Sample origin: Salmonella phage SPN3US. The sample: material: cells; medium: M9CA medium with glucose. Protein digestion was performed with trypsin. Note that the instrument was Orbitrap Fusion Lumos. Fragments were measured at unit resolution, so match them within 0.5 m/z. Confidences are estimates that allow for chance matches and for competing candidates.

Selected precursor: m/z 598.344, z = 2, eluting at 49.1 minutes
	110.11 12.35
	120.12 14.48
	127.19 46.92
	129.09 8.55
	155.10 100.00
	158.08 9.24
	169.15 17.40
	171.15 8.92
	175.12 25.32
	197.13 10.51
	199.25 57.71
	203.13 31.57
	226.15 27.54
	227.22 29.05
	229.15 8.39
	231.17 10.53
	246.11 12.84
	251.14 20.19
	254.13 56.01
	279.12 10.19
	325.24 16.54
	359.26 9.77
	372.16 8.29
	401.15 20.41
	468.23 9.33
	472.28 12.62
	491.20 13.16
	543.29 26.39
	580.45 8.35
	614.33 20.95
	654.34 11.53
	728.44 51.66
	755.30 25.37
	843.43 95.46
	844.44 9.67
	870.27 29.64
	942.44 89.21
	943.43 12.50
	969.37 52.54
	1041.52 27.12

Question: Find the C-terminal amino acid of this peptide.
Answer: R = arginine.

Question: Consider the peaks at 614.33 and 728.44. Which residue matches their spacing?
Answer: Spacing 114.11 -> asparagine (N), residue mass 114.04.

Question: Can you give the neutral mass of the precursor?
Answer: Take the m/z, subtract 1.00728, multiply what remains by 2, and you get 1194.673 Da.

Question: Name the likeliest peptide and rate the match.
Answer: GPVVDNAALLAR
Estimated confidence: confident

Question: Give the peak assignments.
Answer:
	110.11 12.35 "?"
	120.12 14.48 "?"
	127.19 46.92 "a2"
	129.09 8.55 "?"
	155.10 100.00 "b2"
	158.08 9.24 "y1-NH3"
	169.15 17.40 "?"
	171.15 8.92 "?"
	175.12 25.32 "y1"
	197.13 10.51 "?"
	199.25 57.71 "?"
	203.13 31.57 "?"
	226.15 27.54 "a3"
	227.22 29.05 "?"
	229.15 8.39 "y2-NH3"
	231.17 10.53 "?"
	246.11 12.84 "y2"
	251.14 20.19 "?"
	254.13 56.01 "b3"
	279.12 10.19 "?"
	325.24 16.54 "a4"
	359.26 9.77 "y3"
	372.16 8.29 "?"
	401.15 20.41 "?"
	468.23 9.33 "b5"
	472.28 12.62 "y4"
	491.20 13.16 "?"
	543.29 26.39 "y5"
	580.45 8.35 "?"
	614.33 20.95 "y6"
	654.34 11.53 "?"
	728.44 51.66 "y7"
	755.30 25.37 "?"
	843.43 95.46 "y8"
	844.44 9.67 "y8 13C"
	870.27 29.64 "?"
	942.44 89.21 "y9"
	943.43 12.50 "y9 13C"
	969.37 52.54 "?"
	1041.52 27.12 "y10"

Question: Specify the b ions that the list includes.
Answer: b2, b3 and b5.

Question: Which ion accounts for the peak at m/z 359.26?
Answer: For m/z 359.26, the assignment is y3: the last 3 residues (LAR), charge 1+.